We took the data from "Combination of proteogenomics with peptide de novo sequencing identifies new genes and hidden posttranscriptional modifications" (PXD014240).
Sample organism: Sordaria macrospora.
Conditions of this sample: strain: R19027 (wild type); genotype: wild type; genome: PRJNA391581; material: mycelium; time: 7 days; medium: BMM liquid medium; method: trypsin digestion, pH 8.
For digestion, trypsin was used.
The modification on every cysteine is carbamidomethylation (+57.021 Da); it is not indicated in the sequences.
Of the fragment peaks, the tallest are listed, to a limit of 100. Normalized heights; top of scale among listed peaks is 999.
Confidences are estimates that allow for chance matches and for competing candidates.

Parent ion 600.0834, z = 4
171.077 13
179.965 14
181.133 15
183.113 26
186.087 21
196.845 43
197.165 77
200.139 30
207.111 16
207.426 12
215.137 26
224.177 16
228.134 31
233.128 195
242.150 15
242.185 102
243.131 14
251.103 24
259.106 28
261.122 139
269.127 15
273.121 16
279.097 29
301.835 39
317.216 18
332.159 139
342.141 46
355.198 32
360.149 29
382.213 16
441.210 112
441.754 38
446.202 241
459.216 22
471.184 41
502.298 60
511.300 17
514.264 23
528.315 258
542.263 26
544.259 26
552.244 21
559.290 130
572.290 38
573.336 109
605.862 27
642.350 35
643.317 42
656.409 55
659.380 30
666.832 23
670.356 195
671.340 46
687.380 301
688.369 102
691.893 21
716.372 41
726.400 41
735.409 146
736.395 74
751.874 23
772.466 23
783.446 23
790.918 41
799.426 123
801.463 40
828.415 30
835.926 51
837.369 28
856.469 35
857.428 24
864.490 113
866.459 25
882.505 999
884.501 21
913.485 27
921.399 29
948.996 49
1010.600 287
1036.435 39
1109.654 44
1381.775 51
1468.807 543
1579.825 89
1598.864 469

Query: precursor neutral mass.
Taking the proton mass 1.00728 off the m/z and then multiplying by 4 gives 2396.304 Da.

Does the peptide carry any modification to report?
Modifications to report: none.

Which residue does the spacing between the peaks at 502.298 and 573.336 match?
Gap 71.038: alanine (A), residue mass 71.037.

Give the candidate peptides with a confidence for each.
KIPYANLESGNTVKPEKPNGIK, 99%

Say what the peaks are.
186.087 = internal-AN, 200.139 = internal-NL-CO, 215.137 = internal-LE-CO, 224.177 = b2-H2O, 228.134 = internal-NL, 233.128 = internal-PY-CO, 242.185 = b2, 243.131 = internal-LE, 261.122 = internal-PY, 273.121 = internal-GNT, 317.216 = y3, 332.159 = internal-PYA, 355.198 = internal-KPE, 360.149 = internal-SGNT, 441.754 = y8^2, 446.202 = internal-PYAN, 502.298 = b4, 528.315 = y5, 573.336 = b5, 605.862 = y11^2, 656.409 = y6, 670.356 = b6-NH3, 687.380 = b6, 726.400 = y14-NH3^2, 783.446 = b7-NH3, 790.918 = y15-NH3^2, 799.426 = y15^2, 864.490 = y8-H2O, 882.505 = y8, 1010.600 = y9, 1109.654 = y10, 1381.775 = y13, 1468.807 = y14, 1579.825 = y15-H2O

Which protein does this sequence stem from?
UDP-N-acetylglucosamine diphosphorylase (SMACR_12608, A0A8S9A7S6), residues 367 to 388.

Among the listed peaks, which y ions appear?
y3, y5, y6, y8, y9, y10, y11, y13, y14 and y15.

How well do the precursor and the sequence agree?
By calculation the m/z is 600.0839, which means an error of -0.8 ppm.